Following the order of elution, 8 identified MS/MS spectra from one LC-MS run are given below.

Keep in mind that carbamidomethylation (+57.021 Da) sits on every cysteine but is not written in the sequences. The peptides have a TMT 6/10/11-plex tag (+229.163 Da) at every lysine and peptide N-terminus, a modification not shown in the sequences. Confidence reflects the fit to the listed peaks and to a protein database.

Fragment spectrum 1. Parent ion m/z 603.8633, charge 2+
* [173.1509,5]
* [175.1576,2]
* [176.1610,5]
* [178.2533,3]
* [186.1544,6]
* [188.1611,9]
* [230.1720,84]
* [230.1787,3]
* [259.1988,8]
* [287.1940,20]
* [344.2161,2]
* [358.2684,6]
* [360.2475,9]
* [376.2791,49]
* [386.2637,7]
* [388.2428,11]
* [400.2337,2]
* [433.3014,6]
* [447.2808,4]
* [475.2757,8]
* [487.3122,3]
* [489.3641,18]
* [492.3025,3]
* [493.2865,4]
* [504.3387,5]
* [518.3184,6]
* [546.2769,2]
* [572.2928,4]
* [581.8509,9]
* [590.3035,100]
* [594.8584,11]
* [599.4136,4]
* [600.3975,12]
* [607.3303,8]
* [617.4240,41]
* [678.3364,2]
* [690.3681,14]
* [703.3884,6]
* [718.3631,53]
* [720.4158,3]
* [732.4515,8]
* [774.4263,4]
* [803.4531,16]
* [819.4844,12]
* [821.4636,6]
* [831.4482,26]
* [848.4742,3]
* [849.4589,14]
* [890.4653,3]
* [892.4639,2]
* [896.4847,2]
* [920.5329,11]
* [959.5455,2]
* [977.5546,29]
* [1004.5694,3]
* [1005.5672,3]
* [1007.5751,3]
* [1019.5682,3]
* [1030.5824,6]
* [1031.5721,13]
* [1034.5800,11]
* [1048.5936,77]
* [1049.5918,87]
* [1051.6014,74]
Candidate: GTSDQIK
Certainty: almost certain
Calculated monoisotopic mass: 1205.7021 Da
Precursor neutral mass: 1205.712 Da
Residues the ladder does not order: none
Explained peaks:
| m/z | ion |
|---|---|
| 376.2791 | y1 +K |
| 489.3641 | y2 +I |
| 617.4240 | y3 +Q |
| 732.4515 | y4 +D |
| 819.4844 | y5 +S |
| 920.5329 | y6 +T |
| 287.1940 | b1 +G |
| 388.2428 | b2 +T |
| 475.2757 | b3 +S |
| 590.3035 | b4 +D |
| 718.3631 | b5 +Q |
| 831.4482 | b6 +I |
| 358.2684 | y1-H2O |
| 599.4136 | y3-H2O |
| 600.3975 | y3-NH3 |
| 572.2928 | b4-H2O |
| 259.1988 | a1 |
| 360.2475 | a2 |
| 447.2808 | a3 |
| 690.3681 | a5 |
| 803.4531 | a6 |
| 594.8584 | precursor-H2O^2+ |
| 230.1720 | tag ion |

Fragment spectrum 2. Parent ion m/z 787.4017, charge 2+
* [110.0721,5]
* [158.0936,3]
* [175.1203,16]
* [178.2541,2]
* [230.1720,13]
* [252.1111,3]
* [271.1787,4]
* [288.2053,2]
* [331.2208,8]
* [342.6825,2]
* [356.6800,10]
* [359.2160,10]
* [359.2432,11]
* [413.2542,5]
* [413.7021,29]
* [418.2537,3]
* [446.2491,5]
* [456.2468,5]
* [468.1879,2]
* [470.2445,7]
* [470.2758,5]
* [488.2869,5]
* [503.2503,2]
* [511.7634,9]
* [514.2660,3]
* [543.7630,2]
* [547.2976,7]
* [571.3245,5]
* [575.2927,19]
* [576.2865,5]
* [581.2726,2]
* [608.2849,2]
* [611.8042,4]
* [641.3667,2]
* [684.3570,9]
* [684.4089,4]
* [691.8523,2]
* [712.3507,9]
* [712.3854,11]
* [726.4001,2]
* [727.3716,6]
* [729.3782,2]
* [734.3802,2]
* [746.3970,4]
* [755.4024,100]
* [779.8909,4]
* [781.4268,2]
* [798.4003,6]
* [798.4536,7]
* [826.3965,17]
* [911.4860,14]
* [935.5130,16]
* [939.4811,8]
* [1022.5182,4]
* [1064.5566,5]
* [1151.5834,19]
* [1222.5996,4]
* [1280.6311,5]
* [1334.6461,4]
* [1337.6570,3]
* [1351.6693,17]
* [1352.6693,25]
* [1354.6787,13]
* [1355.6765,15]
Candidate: ESEHNIM(+15.99)EALR
Certainty: almost certain
Calculated monoisotopic mass: 1572.7769 Da
Precursor neutral mass: 1572.789 Da
Residues the ladder does not order: none
Explained peaks:
| m/z | ion |
|---|---|
| 175.1203 | y1 +R |
| 288.2053 | y2 +L |
| 359.2432 | y3 +A |
| 488.2869 | y4 +E |
| 359.2160 | b1 +E |
| 446.2491 | b2 +S |
| 575.2927 | b3 +E |
| 712.3507 | b4 +H |
| 826.3965 | b5 +N |
| 413.7021 | b5^2+ |
| 939.4811 | b6 +I |
| 470.2445 | b6^2+ |
| 543.7630 | b7^2+ +M(+15.99) |
| 608.2849 | b8^2+ +E |
| 158.0936 | y1-NH3 |
| 271.1787 | y2-NH3 |
| 470.2758 | y4-H2O |
| 571.3245 | y5-CH4SO |
| 684.4089 | y6-CH4SO |
| 798.4536 | y7-CH4SO |
| 935.5130 | y8-CH4SO |
| 1064.5566 | y9-CH4SO |
| 1151.5834 | y10-CH4SO |
| 1022.5182 | b7-CH4SO |
| 1222.5996 | b9-CH4SO |
| 331.2208 | a1 |
| 418.2537 | a2 |
| 547.2976 | a3 |
| 684.3570 | a4 |
| 798.4003 | a5 |
| 911.4860 | a6 |
| 755.4024 | precursor-CH4SO^2+ |
| 468.1879 | int. SEHN |
| 110.0721 | imm H |
| 230.1720 | tag ion |

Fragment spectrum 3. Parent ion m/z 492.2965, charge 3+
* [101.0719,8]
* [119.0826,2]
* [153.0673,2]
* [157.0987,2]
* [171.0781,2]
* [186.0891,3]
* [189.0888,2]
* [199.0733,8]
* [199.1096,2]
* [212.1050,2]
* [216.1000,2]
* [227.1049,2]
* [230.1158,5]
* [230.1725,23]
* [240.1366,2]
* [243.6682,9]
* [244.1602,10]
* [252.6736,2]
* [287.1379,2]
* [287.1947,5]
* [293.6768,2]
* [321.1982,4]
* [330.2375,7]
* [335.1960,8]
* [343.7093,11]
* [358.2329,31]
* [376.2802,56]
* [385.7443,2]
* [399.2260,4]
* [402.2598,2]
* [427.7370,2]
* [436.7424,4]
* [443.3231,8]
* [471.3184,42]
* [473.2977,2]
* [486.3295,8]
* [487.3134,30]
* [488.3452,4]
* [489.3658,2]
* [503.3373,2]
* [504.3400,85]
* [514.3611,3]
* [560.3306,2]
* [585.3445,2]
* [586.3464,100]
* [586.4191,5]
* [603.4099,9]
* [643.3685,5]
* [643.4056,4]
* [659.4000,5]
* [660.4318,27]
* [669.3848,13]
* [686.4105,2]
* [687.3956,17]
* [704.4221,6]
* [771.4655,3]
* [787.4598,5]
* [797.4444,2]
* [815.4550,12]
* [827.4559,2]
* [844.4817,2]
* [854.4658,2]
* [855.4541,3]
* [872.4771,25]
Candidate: GALDTQGVQK
Certainty: almost certain
Calculated monoisotopic mass: 1473.8557 Da
Precursor neutral mass: 1473.868 Da
Residues the ladder does not order: none
Explained peaks:
| m/z | ion |
|---|---|
| 376.2802 | y1 +K |
| 504.3400 | y2 +Q |
| 252.6736 | y2^2+ |
| 603.4099 | y3 +V |
| 660.4318 | y4 +G |
| 287.1947 | b1 +G |
| 358.2329 | b2 +A |
| 471.3184 | b3 +L |
| 586.3464 | b4 +D |
| 687.3956 | b5 +T |
| 815.4550 | b6 +Q |
| 872.4771 | b7 +G |
| 486.3295 | y2-H2O |
| 487.3134 | y2-NH3 |
| 244.1602 | y2-NH3^2+ |
| 643.4056 | y4-NH3 |
| 771.4655 | y5-NH3 |
| 669.3848 | b5-H2O |
| 797.4444 | b6-H2O |
| 854.4658 | b7-H2O |
| 855.4541 | b7-NH3 |
| 330.2375 | a2 |
| 443.3231 | a3 |
| 659.4000 | a5 |
| 787.4598 | a6 |
| 844.4817 | a7 |
| 157.0987 | int. GV |
| 186.0891 | int. QG |
| 212.1050 | int. TQ-H2O |
| 230.1158 | int. TQ |
| 287.1379 | int. TQG |
| 101.0719 | imm Q |
| 230.1725 | tag ion |

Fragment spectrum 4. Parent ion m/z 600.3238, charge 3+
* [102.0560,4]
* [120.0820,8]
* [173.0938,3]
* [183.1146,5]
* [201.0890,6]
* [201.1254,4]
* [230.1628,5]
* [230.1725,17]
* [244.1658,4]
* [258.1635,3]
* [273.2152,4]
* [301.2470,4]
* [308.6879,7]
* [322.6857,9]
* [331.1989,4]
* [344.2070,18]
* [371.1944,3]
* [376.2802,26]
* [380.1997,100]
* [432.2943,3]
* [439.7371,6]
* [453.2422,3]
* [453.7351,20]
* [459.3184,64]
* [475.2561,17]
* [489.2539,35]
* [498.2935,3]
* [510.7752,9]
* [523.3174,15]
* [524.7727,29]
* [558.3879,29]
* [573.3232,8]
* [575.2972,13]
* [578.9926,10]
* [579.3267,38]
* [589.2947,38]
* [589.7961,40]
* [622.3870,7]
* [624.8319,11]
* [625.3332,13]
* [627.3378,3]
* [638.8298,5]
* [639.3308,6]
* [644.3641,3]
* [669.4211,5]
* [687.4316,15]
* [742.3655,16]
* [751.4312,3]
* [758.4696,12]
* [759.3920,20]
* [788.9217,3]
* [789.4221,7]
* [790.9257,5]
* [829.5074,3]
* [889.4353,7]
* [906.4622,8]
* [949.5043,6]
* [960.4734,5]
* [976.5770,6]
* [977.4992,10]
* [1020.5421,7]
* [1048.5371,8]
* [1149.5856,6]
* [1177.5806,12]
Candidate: REEDFAAEVM(+15.99)K
Certainty: almost certain
Calculated monoisotopic mass: 1797.9337 Da
Precursor neutral mass: 1797.950 Da
Residues the ladder does not order: R1-E2
Explained peaks:
| m/z | ion |
|---|---|
| 376.2802 | y1 +K |
| 523.3174 | y2 +M(+15.99) |
| 622.3870 | y3 +V |
| 751.4312 | y4 +E |
| 258.1635 | b2^2+ +RE |
| 644.3641 | b3 +E |
| 322.6857 | b3^2+ |
| 759.3920 | b4 +D |
| 380.1997 | b4^2+ |
| 906.4622 | b5 +F |
| 453.7351 | b5^2+ |
| 977.4992 | b6 +A |
| 489.2539 | b6^2+ |
| 1048.5371 | b7 +A |
| 524.7727 | b7^2+ |
| 1177.5806 | b8 +E |
| 589.2947 | b8^2+ |
| 638.8298 | b9^2+ +V |
| 459.3184 | y2-CH4SO |
| 558.3879 | y3-CH4SO |
| 687.4316 | y4-CH4SO |
| 758.4696 | y5-CH4SO |
| 829.5074 | y6-CH4SO |
| 976.5770 | y7-CH4SO |
| 498.2935 | b2-NH3 |
| 627.3378 | b3-NH3 |
| 742.3655 | b4-NH3 |
| 371.1944 | b4-H2O^2+ |
| 889.4353 | b5-NH3 |
| 960.4734 | b6-NH3 |
| 949.5043 | a6 |
| 1020.5421 | a7 |
| 1149.5856 | a8 |
| 578.9926 | precursor-CH4SO^3+ |
| 173.0938 | int. AE-CO |
| 201.0890 | int. AE |
| 102.0560 | imm E |
| 120.0820 | imm F |
| 230.1725 | tag ion |
| 589.7961 | b8^2+ M+1 |
| 639.3308 | b9^2+ M+1 |

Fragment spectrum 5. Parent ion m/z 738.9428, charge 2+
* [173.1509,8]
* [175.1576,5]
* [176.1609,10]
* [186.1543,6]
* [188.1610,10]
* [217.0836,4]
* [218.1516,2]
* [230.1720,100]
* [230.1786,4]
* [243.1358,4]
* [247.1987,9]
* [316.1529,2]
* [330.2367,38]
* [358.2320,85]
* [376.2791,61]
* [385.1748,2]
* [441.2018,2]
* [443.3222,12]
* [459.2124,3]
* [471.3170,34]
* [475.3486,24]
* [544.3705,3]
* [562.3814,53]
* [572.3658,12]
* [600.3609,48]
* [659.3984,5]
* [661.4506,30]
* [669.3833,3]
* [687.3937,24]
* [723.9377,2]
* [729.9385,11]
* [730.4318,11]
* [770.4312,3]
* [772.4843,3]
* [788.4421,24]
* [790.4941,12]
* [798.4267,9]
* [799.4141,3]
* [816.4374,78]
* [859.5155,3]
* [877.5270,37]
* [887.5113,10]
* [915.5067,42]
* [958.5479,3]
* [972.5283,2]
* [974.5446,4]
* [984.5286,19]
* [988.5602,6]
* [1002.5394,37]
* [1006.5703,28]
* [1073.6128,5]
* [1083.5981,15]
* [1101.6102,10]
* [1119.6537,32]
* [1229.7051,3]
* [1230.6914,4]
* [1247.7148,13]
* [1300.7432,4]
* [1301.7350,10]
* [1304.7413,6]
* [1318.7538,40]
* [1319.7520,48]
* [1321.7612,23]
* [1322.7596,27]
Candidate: QLESEVSVK
Certainty: almost certain
Calculated monoisotopic mass: 1475.8601 Da
Precursor neutral mass: 1475.871 Da
Residues the ladder does not order: none
Explained peaks:
| m/z | ion |
|---|---|
| 376.2791 | y1 +K |
| 475.3486 | y2 +V |
| 562.3814 | y3 +S |
| 661.4506 | y4 +V |
| 790.4941 | y5 +E |
| 877.5270 | y6 +S |
| 1006.5703 | y7 +E |
| 1119.6537 | y8 +L |
| 358.2320 | b1 +Q |
| 471.3170 | b2 +L |
| 600.3609 | b3 +E |
| 687.3937 | b4 +S |
| 816.4374 | b5 +E |
| 915.5067 | b6 +V |
| 1002.5394 | b7 +S |
| 1101.6102 | b8 +V |
| 544.3705 | y3-H2O |
| 772.4843 | y5-H2O |
| 859.5155 | y6-H2O |
| 988.5602 | y7-H2O |
| 669.3833 | b4-H2O |
| 798.4267 | b5-H2O |
| 799.4141 | b5-NH3 |
| 984.5286 | b7-H2O |
| 1083.5981 | b8-H2O |
| 330.2367 | a1 |
| 443.3222 | a2 |
| 572.3658 | a3 |
| 659.3984 | a4 |
| 788.4421 | a5 |
| 887.5113 | a6 |
| 974.5446 | a7 |
| 1073.6128 | a8 |
| 729.9385 | precursor-H2O^2+ |
| 730.4318 | precursor-NH3^2+ |
| 217.0836 | int. ES |
| 243.1358 | int. LE |
| 316.1529 | int. SEV |
| 459.2124 | int. LESE |
| 230.1720 | tag ion |

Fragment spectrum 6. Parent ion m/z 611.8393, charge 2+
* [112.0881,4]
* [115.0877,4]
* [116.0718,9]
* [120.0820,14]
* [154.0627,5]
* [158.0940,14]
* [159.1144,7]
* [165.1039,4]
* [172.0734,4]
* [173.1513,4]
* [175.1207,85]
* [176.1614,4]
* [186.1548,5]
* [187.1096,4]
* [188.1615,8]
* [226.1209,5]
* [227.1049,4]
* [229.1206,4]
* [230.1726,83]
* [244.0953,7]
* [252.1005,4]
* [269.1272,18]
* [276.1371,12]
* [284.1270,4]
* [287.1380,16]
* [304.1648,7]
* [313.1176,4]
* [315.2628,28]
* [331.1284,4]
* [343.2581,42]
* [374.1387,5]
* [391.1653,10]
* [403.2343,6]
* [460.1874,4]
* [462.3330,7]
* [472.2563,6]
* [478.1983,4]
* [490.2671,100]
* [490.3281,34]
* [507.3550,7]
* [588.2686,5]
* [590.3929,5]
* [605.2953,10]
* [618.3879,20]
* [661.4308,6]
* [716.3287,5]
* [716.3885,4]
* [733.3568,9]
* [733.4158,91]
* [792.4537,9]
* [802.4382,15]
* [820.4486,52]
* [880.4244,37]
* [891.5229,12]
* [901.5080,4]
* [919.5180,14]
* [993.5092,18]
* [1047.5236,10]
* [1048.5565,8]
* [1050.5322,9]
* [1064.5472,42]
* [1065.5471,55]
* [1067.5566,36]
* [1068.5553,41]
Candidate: LFQDSVER
Certainty: almost certain
Calculated monoisotopic mass: 1221.6556 Da
Precursor neutral mass: 1221.664 Da
Residues the ladder does not order: none
Explained peaks:
| m/z | ion |
|---|---|
| 175.1207 | y1 +R |
| 304.1648 | y2 +E |
| 403.2343 | y3 +V |
| 490.2671 | y4 +S |
| 605.2953 | y5 +D |
| 733.3568 | y6 +Q |
| 880.4244 | y7 +F |
| 343.2581 | b1 +L |
| 490.3281 | b2 +F |
| 618.3879 | b3 +Q |
| 733.4158 | b4 +D |
| 820.4486 | b5 +S |
| 919.5180 | b6 +V |
| 1048.5565 | b7 +E |
| 158.0940 | y1-NH3 |
| 287.1380 | y2-NH3 |
| 472.2563 | y4-H2O |
| 588.2686 | y5-NH3 |
| 716.3287 | y6-NH3 |
| 716.3885 | b4-NH3 |
| 802.4382 | b5-H2O |
| 901.5080 | b6-H2O |
| 315.2628 | a1 |
| 462.3330 | a2 |
| 590.3929 | a3 |
| 792.4537 | a5 |
| 891.5229 | a6 |
| 159.1144 | int. SV-CO |
| 187.1096 | int. SV |
| 229.1206 | int. VE |
| 244.0953 | int. QD |
| 276.1371 | int. FQ |
| 313.1176 | int. QDS-H2O |
| 331.1284 | int. QDS |
| 391.1653 | int. FQD |
| 478.1983 | int. FQDS |
| 112.0881 | imm R-NH3 |
| 120.0820 | imm F |
| 230.1726 | tag ion |

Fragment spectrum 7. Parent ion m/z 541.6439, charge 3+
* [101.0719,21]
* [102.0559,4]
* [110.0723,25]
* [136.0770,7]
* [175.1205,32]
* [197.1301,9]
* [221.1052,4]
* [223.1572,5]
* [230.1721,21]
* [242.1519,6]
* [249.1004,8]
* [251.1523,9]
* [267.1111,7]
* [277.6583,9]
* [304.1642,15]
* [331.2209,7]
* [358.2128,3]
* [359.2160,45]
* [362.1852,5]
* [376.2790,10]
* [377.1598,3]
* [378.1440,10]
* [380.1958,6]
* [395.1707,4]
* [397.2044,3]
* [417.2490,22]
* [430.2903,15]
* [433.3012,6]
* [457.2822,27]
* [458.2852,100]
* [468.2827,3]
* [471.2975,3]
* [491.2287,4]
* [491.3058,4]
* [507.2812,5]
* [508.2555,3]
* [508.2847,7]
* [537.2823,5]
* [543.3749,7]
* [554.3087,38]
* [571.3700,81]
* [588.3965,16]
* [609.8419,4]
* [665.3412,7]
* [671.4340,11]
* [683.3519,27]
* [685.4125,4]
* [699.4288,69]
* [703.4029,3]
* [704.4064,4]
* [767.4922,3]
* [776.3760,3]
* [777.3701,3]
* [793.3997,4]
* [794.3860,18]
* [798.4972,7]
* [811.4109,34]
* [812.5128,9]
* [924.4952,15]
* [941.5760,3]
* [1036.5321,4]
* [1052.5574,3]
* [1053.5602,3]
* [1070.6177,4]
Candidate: EVLQIQEHLER
Certainty: almost certain
Calculated monoisotopic mass: 1621.8991 Da
Precursor neutral mass: 1621.910 Da
Residues the ladder does not order: none
Explained peaks:
| m/z | ion |
|---|---|
| 175.1205 | y1 +R |
| 304.1642 | y2 +E |
| 417.2490 | y3 +L |
| 554.3087 | y4 +H |
| 277.6583 | y4^2+ |
| 683.3519 | y5 +E |
| 811.4109 | y6 +Q |
| 924.4952 | y7 +I |
| 1052.5574 | y8 +Q |
| 359.2160 | b1 +E |
| 458.2852 | b2 +V |
| 571.3700 | b3 +L |
| 699.4288 | b4 +Q |
| 812.5128 | b5 +I |
| 537.2823 | y4-NH3 |
| 665.3412 | y5-H2O |
| 793.3997 | y6-H2O |
| 794.3860 | y6-NH3 |
| 397.2044 | y6-H2O^2+ |
| 331.2209 | a1 |
| 430.2903 | a2 |
| 543.3749 | a3 |
| 671.4340 | a4 |
| 223.1572 | int. HL-CO |
| 242.1519 | int. LQ |
| 249.1004 | int. EH-H2O |
| 251.1523 | int. HL |
| 267.1111 | int. EH |
| 362.1852 | int. EHL-H2O |
| 377.1598 | int. QEH-H2O |
| 380.1958 | int. EHL |
| 395.1707 | int. QEH |
| 508.2555 | int. IQEH |
| 101.0719 | imm Q |
| 102.0559 | imm E |
| 110.0723 | imm H |
| 230.1721 | tag ion |
| 1053.5602 | y8 M+1 |

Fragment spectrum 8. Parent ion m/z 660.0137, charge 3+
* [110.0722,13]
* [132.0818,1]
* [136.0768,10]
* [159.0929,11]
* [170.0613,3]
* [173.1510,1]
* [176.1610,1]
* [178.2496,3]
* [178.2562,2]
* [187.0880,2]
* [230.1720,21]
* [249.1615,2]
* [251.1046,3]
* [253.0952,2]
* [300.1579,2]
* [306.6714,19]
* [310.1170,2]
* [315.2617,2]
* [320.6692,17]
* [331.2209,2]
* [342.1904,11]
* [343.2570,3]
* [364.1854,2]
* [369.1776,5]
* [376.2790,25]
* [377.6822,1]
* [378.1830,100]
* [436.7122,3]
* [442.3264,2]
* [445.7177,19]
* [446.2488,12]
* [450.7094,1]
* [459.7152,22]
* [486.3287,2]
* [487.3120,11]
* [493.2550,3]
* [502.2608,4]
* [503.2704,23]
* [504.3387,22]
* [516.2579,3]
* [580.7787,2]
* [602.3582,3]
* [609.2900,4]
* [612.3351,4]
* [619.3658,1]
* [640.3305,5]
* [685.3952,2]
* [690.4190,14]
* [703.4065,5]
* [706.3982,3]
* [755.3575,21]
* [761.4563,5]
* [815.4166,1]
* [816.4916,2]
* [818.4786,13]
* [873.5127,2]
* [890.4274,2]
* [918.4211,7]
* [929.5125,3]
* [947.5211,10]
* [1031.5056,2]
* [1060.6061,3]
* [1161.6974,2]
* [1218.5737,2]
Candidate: TDGHDYIEGAWQK
Certainty: almost certain
Calculated monoisotopic mass: 1976.9998 Da
Precursor neutral mass: 1977.019 Da
Residues the ladder does not order: none
Explained peaks:
| m/z | ion |
|---|---|
| 376.2790 | y1 +K |
| 504.3387 | y2 +Q |
| 690.4190 | y3 +W |
| 761.4563 | y4 +A |
| 818.4786 | y5 +G |
| 947.5211 | y6 +E |
| 1060.6061 | y7 +I |
| 612.3351 | y8^2+ +Y |
| 331.2209 | b1 +T |
| 446.2488 | b2 +D |
| 503.2704 | b3 +G |
| 640.3305 | b4 +H |
| 320.6692 | b4^2+ |
| 755.3575 | b5 +D |
| 378.1830 | b5^2+ |
| 918.4211 | b6 +Y |
| 459.7152 | b6^2+ |
| 1031.5056 | b7 +I |
| 516.2579 | b7^2+ |
| 580.7787 | b8^2+ +E |
| 609.2900 | b9^2+ +G |
| 486.3287 | y2-H2O |
| 487.3120 | y2-NH3 |
| 929.5125 | y6-H2O |
| 369.1776 | b5-H2O^2+ |
| 450.7094 | b6-H2O^2+ |
| 890.4274 | a6 |
| 253.0952 | int. HD |
| 300.1579 | int. IEG |
| 310.1170 | int. DGH |
| 110.0722 | imm H |
| 136.0768 | imm Y |
| 159.0929 | imm W |
| 230.1720 | tag ion |

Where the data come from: Sample source (organism): Desulfitobacterium hafniense DCB-2. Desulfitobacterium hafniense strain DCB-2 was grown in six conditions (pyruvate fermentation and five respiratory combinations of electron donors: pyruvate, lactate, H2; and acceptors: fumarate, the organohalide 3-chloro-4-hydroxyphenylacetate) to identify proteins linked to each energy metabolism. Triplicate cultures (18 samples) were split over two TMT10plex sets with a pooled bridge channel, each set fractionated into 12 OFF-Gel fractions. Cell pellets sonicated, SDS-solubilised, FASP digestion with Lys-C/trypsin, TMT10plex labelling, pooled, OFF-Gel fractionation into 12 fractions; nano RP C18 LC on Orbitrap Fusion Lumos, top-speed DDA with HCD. Sample details: strain: DCB-2; material: cells; extract: OFF-Gel peptide fraction; fraction: 02. Proteins were cut into peptides with trypsin. The measurements used Orbitrap Fusion Lumos as the mass spectrometer and HCD for fragmentation.